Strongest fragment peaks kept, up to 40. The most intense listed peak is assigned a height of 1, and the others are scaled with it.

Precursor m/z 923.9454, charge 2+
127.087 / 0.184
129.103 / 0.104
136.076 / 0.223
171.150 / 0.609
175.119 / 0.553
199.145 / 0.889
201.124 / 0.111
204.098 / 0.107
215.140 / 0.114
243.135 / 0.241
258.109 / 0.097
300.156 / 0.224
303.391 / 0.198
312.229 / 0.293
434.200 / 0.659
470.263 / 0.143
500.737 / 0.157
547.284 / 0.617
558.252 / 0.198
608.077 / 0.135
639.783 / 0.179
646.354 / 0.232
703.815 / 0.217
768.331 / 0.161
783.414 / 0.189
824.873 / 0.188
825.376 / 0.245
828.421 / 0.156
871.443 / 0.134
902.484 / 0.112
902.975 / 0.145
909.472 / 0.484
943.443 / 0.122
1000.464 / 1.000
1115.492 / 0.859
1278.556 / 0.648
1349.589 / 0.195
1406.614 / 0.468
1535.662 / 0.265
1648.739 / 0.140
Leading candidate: VVLEGAYN[+0.9840]GC[+57.0215]HVIGSDR
Assignment confidence: high, 99%
Competing matches: none close
Mods: deamidation on N8 and carbamidomethylation on C10
Formula: C78H123N23O27S
Bond coverage: 13 of 16
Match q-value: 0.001
Precursor neutral mass: 1845.876 Da
Residues the ladder does not order: G14-D16
Ion assignments: 175.119 (y1), 434.200 (y4), 547.284 (y5), 646.354 (y6), 783.414 (y7), 943.443 (y8), 1000.464 (y9), 500.737 (y9++), 1115.492 (y10), 558.252 (y10++), 1278.556 (y11), 639.783 (y11++), 1349.589 (y12), 1406.614 (y13), 703.815 (y13++), 1535.662 (y14), 768.331 (y14++), 1648.739 (y15), 824.873 (y15++), 199.145 (b2), 312.229 (b3), 171.150 (a2), 215.140 (int LE-CO), 243.135 (int LE), 258.109 (int EGA), 300.156 (int LEG), 136.076 (immonium Y), 825.376 (y15++ iso1)

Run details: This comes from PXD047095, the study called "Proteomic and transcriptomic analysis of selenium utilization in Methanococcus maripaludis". The sample derives from Methanococcus maripaludis. Experimental condition: strain: JJ (DSM 2067); genome: CP026606; material: cells; medium: McSe medium. The peptides come from proteins digested with trypsin. Fragmentation by HCD; spectra measured on Q Exactive.